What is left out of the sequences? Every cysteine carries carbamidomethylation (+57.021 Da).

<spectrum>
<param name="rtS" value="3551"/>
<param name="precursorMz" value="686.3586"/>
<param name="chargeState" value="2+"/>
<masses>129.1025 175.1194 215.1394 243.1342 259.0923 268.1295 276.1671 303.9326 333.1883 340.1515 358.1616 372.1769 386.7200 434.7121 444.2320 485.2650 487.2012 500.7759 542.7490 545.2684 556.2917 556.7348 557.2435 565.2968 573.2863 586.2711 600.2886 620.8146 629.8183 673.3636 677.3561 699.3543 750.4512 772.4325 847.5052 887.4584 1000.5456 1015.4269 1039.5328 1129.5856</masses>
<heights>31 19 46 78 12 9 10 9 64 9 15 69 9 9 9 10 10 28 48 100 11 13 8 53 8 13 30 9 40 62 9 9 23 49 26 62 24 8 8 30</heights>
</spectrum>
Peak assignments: y1 +R = 175.1194, y2 +T = 276.1671, y3 +G = 333.1883, y5 +PD = 545.2684, y6 +K = 673.3636, y7 +V = 772.4325, y7++ = 386.7200, y8 +D = 887.4584, y8++ = 444.2320, y9 +L = 1000.5456, y9++ = 500.7759, y10 +E = 1129.5856, y10++ = 565.2968, y11++ +E = 629.8183, b2 +IE = 243.1342, b3 +E = 372.1769, b4 +L = 485.2650, b5 +D = 600.2886, b6 +V = 699.3543, b9 +KPD = 1039.5328, y10-H2O++ = 556.2917, y11-H2O++ = 620.8146, a2 = 215.1394, parent-H2O++ = 677.3561, int EE = 259.0923, int ELD-H2O = 340.1515, int ELD = 358.1616, int EELD = 487.2012
Rank 1: IEELDVKPDGTR
P(correct): 0.99
Mods: none
Formula: C58H98N16O22
Monoisotopic mass: 1370.7042 Da
Precursor error: -1.1 ppm
Explained intensity: 81%
Taxon: Mus musculus

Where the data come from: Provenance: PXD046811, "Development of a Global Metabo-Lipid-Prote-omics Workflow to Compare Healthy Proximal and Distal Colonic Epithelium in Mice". The sample under study is from Mus musculus. The sample: genotype: wild type; health: healthy. Cleavage enzyme: trypsin. For these measurements the instrument was Q Exactive HF-X and fragmentation was done by HCD.